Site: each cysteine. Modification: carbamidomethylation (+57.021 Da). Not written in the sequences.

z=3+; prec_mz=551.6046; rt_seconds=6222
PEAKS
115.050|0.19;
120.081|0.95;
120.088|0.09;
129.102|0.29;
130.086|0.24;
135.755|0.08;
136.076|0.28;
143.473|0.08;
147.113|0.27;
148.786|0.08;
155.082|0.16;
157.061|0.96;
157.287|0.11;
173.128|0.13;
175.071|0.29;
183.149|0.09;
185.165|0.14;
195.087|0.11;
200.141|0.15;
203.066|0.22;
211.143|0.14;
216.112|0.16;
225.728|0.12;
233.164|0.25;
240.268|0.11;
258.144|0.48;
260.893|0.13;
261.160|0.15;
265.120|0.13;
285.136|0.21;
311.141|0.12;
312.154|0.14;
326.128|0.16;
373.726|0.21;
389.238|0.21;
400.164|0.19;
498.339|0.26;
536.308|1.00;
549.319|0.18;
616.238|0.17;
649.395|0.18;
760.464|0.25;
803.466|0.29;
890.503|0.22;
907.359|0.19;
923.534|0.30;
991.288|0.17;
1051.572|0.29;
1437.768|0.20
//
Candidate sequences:
1) SDDFHTFGPIFLEK (99%)
Elemental formula: C78H109N17O23; Error: +2.3 ppm; Explained intensity: 52%; Cleavages seen: 7 of 13; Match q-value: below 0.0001; Neutral mass: 1651.792 Da
Identified fragments:
| m/z | ion |
|---|---|
| 147.113 | y1 |
| 389.238 | y3 |
| 536.308 | y4 |
| 649.395 | y5 |
| 373.726 | y6^2 |
| 803.466 | y7 |
| 203.066 | b2 |
| 907.359 | b8 |
| 129.102 | y1-H2O |
| 130.086 | y1-NH3 |
| 258.144 | y2-H2O |
| 175.071 | a2 |
| 155.082 | int(GP) |
| 183.149 | int(PI-CO) |
| 211.143 | int(PI) |
| 233.164 | int(IF-CO) |
| 261.160 | int(IF) |
| 285.136 | int(FH) |
| 400.164 | int(DFH) |
| 120.081 | immonium F |

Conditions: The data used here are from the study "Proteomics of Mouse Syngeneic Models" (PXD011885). The sample was taken from Mus musculus. Experimental condition: strain: LLCsr; tumor type: lung cancer; extract: membrane-enriched fraction. Digestion enzyme: trypsin. Measured on Q Exactive (HCD).